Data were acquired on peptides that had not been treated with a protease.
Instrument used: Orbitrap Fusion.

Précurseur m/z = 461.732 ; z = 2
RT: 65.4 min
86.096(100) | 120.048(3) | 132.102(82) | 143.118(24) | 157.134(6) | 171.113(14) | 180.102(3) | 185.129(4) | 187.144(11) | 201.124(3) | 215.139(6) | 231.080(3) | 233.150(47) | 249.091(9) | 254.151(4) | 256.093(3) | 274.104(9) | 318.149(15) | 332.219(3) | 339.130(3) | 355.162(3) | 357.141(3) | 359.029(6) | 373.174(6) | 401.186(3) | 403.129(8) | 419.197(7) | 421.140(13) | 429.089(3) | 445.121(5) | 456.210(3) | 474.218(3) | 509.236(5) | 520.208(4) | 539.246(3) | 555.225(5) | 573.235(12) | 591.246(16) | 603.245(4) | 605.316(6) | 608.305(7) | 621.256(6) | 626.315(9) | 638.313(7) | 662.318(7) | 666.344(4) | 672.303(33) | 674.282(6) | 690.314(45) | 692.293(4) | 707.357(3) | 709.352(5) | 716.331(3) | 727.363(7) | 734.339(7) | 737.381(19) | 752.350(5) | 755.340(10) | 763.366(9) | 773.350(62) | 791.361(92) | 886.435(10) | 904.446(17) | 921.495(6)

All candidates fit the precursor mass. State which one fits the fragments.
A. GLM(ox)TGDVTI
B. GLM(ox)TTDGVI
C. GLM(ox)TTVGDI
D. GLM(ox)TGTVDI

A - GLM(ox)TGDVTI. A count of matched b and y ions gives 11 for A, 8 for B, 7 for C and 7 for D.

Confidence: near certain, 99%
Fragment matches:
- imm L/I, 86.096
- y1, 132.102
- a2, 143.118
- b2, 171.113
- internal-VT, 201.124
- y2-18, 215.139
- internal-M(ox)T-18, 231.080
- y2, 233.150
- internal-M(ox)T, 249.091
- b3-64, 254.151
- internal-TGD-18, 256.093
- internal-TGD, 274.104
- b3, 318.149
- y3, 332.219
- internal-TGDV, 373.174
- b4-18, 401.186
- b4, 419.197
- internal-M(ox)TGD, 421.140
- b6-18, 573.235
- b6, 591.246
- y6, 605.316
- b7-64, 626.315
- a7, 662.318
- b7-18, 672.303
- b7, 690.314
- b8-64, 727.363
- y7-18, 734.339
- y7, 752.350
- a8, 763.366
- b8-18, 773.350
- b8, 791.361